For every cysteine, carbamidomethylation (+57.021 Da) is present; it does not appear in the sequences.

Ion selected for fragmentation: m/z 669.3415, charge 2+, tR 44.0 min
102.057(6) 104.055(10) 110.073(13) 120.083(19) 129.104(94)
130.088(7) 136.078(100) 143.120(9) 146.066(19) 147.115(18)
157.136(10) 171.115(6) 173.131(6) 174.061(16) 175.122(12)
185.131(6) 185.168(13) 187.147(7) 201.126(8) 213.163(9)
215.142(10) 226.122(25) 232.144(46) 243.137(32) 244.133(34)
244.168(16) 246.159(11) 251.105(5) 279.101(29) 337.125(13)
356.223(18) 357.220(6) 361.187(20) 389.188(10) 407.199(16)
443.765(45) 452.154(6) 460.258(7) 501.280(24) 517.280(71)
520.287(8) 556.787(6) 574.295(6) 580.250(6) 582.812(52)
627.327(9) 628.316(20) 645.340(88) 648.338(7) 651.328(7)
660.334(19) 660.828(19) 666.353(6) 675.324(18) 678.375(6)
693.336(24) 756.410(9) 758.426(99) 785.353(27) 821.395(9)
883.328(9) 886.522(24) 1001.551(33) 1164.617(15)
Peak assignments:
y_1: 175.122
y_2: 232.144
y_3: 361.187
y_4: 460.258
y_5: 517.280
y_6: 645.340
y_7: 758.426
y_8: 886.522
y_8 2+: 443.765
y_9: 1001.551
y_9 2+: 501.280
y_10: 1164.617
y_10 2+: 582.812
b_1: 174.061
b_2: 337.125
b_3: 452.154
b_4: 580.250
b_5: 693.336
b_6: 821.395
y_6-H2O: 627.327
y_6-NH3: 628.316
y_10-NH3 2+: 574.295
b_5-H2O: 675.324
a_1: 146.066
parent-H2O 2+: 660.334
parent-NH3 2+: 660.828
int DK: 244.133
int YD-CO: 251.105
int YD: 279.101
int DKL: 357.220
int YDK: 407.199
int YDKL: 520.287
immonium E: 102.057
immonium M: 104.055
immonium Y: 136.078
Leading candidate: [+42.0106]-MYDKLQGVEGR [0.99]
PTMs: acetylation on the N-terminus
Theoretical neutral mass: 1336.6445 Da
Cleavages seen: 10 of 10
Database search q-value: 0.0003
Protein's organism: Carnobacterium maltaromaticum
Observed mass: 1336.668 Da

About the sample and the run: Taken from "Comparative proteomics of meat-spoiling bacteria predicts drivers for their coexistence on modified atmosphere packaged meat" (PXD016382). Digestion was done with trypsin. Instrument: Q Exactive HF-X (fragmentation by HCD).